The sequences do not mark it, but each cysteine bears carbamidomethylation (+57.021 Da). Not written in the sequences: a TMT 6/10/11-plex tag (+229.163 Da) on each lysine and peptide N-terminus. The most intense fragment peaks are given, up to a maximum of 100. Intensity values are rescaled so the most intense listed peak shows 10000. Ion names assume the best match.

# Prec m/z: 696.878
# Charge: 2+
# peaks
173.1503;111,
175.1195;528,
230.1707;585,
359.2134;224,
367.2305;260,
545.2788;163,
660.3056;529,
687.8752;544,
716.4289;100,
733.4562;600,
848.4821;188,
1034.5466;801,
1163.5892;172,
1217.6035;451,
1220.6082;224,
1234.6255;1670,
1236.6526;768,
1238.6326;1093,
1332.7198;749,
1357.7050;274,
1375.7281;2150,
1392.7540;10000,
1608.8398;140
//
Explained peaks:
y(1): 175.1195
intact tag: 230.1707
b(1): 359.2134
y(4)(2+): 367.2305
b(3): 545.2788
b(4): 660.3056
precursor-H2O(2+): 687.8752
y(4)-NH3: 716.4289
y(4): 733.4562
y(5): 848.4821
y(7): 1034.5466
precursor: 1392.7540
Peptide call: EGEDNSKR
Assignment confidence: 0.99
Lower-ranked matches: none
Modified residues: only the fixed ones
Formula: C51[13C]8H99N15[15N]2O21
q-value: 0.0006
Measured neutral mass: 1391.741 Da
Order taken from the database: G2-E3, N5-K7

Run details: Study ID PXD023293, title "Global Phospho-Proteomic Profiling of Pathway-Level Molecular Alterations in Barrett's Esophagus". Origin (species): Homo sapiens. Sample conditions: material: esophageal biopsy; multiplexed: Barrett's esophagus, paired adjacent normal and non-Barrett's control biopsies. The protease used was trypsin. The mass spectrometer used for acquisition was Q Exactive HF-X. Fragment m/z values are singly charged equivalents where a charge could be assigned, and as recorded otherwise.